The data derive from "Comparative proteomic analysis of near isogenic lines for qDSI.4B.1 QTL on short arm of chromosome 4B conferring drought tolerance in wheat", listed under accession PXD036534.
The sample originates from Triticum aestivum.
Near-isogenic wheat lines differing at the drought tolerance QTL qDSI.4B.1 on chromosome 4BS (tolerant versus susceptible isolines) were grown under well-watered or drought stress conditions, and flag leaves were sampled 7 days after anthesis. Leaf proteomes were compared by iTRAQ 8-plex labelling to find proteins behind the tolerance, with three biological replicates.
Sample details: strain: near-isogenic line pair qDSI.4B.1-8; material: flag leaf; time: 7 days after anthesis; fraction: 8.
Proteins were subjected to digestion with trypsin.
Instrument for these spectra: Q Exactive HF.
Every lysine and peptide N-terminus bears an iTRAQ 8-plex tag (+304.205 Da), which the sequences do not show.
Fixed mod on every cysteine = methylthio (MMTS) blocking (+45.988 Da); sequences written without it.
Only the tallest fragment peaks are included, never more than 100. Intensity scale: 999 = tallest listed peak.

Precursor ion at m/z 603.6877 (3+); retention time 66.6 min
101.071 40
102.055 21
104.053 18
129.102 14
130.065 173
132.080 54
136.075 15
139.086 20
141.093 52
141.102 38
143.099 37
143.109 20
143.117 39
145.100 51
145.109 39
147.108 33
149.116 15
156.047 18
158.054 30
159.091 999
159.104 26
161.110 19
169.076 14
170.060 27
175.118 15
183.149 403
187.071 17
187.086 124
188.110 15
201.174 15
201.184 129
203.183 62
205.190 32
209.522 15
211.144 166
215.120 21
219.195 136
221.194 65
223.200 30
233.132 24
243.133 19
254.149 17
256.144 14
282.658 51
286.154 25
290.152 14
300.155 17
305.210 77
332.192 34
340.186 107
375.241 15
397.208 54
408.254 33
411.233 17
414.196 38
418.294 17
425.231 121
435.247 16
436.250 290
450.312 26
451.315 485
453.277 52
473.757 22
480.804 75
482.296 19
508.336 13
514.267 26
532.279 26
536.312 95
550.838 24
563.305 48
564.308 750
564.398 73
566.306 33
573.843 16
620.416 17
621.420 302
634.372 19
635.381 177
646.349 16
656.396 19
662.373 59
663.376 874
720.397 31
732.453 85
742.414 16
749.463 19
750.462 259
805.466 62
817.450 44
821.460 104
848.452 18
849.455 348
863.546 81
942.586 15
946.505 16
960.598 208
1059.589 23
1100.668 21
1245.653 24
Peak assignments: 451.315 -> y1 | 564.398 -> y2 | 621.420 -> y3 | 750.462 -> y4 | 863.546 -> y5 | 960.598 -> y6 | 480.804 -> y6^2 | 573.843 -> y7^2 | 436.250 -> b1 | 564.308 -> b2 | 663.376 -> b3 | 849.455 -> b4 | 946.505 -> b5 | 1059.589 -> b6 | 1245.653 -> b8 | 732.453 -> y4-H2O | 942.586 -> y6-H2O | 646.349 -> b3-NH3 | 408.254 -> a1 | 536.312 -> a2 | 635.381 -> a3 | 821.460 -> a4 | 183.149 -> internal PI-CO | 187.071 -> internal EG | 211.144 -> internal PI | 243.133 -> internal IE | 286.154 -> internal VW | 300.155 -> internal IEG | 340.186 -> internal PIE | 397.208 -> internal PIEG | 101.071 -> Q immonium | 102.055 -> E immonium | 104.053 -> M immonium | 159.091 -> W immonium | 305.210 -> cleaved tag
Best match: MQVWPIEGIK (firm, 99%)
Calculated mass: 1808.0480 Da
Precursor error: -3.7 ppm
Matched intensity: 73%
Bonds covered: 9 of 9
Observed mass: 1808.041 Da
Order not fixed by the main ion series: none